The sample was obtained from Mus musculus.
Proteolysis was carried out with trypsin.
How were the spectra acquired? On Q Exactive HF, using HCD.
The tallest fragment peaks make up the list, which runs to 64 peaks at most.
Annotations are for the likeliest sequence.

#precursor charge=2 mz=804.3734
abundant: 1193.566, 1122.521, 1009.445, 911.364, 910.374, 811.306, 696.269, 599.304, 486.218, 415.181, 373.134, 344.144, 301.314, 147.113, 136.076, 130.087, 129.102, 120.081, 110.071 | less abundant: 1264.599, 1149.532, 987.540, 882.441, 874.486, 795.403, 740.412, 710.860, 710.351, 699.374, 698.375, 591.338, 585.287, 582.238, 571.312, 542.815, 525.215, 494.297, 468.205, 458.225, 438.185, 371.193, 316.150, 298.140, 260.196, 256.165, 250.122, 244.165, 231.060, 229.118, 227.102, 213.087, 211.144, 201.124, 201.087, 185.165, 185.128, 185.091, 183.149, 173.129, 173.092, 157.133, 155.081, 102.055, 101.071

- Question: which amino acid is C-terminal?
  It is lysine (K).

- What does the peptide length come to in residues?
  A total of 16 residues.

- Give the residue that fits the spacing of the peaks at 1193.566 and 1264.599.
  The separation is 71.033, consistent with alanine (A) at residue mass 71.037.

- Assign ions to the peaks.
  147.113 = y1 +K, 250.122 = y2 +C, 438.185 = y4 +GM, 525.215 = y5 +S, 582.238 = y6 +G, 811.306 = y8 +DN, 910.374 = y9 +V, 1009.445 = y10 +V, 1122.521 = y11 +L, 1193.566 = y12 +A, 1264.599 = y13 +A, 231.060 = b2 +DD, 344.144 = b3 +I, 415.181 = b4 +A, 486.218 = b5 +A, 599.304 = b6 +L, 698.375 = b7 +V, 129.102 = y1-H2O, 130.087 = y1-NH3, 468.205 = b5-H2O, 316.150 = a3, 458.225 = a5, 571.312 = a6, 157.133 = internal-IA-CO, 185.128 = internal-IA, 201.124 = internal-DI-CO, 229.118 = internal-DI, 256.165 = internal-IAA, 371.193 = internal-DIAA

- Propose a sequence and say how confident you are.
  {"DDIAALVVDNGSGMCK": "almost certain"}

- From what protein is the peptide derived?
  Actin, cytoplasmic 1 (Actb, P60710), residues 3 to 18.

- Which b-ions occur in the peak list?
  b2, b3, b4, b5, b6 and b7.

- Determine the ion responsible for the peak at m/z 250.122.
  Assignment for m/z 250.122: y2, i.e. the last 2 residues (CK), charge 1+.